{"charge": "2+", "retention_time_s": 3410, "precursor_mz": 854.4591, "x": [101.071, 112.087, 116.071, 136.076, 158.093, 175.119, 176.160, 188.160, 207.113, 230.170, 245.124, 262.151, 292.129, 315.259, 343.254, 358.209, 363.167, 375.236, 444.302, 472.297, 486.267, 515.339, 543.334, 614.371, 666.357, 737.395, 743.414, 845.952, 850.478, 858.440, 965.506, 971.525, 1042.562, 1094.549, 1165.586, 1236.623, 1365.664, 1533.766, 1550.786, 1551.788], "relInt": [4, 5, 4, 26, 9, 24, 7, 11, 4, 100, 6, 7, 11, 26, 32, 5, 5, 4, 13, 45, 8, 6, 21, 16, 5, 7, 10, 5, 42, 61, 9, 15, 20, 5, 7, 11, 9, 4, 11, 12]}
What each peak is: {"101.07": "immonium Q", "112.09": "immonium R-NH3", "136.08": "immonium Y", "158.09": "y1-NH3", "175.12": "y1", "230.17": "whole tag", "245.12": "y2-NH3", "262.15": "y2", "292.13": "internal-YQ", "315.26": "a1", "343.25": "b1", "358.21": "y3-NH3", "363.17": "internal-AYQ", "375.24": "y3", "444.30": "a2", "472.30": "b2", "486.27": "y4-NH3", "515.34": "a3", "543.33": "b3", "614.37": "b4", "666.36": "y5", "737.40": "y6", "743.41": "b5", "845.95": "prec-NH3++", "850.48": "y7", "858.44": "b6", "965.51": "y8", "971.53": "b7", "1042.56": "b8", "1094.55": "y9", "1165.59": "y10", "1236.62": "y11", "1365.66": "y12"}
Match: (tmt)-LEAAEDIAYQLSR
Est. probability: 0.99
Next best: none
Modifications: a TMT 6/10/11-plex tag on the N-terminus | Precursor mass error: -0.3 ppm | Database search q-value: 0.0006 | Residues the ladder does not order: Y9-Q10

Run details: Sampled organism(s): Mus musculus. Sample details: strain: C57BL/6 background; material: tibialis anterior muscle; health: mixed: healthy and Duchenne muscular dystrophy models; time: 16 weeks of age; multiplexed genotypes: wild type, mdx, mdx52 (3 mice each); fraction: IEF fraction 22. Digested with trypsin. Setup: Q Exactive, HCD.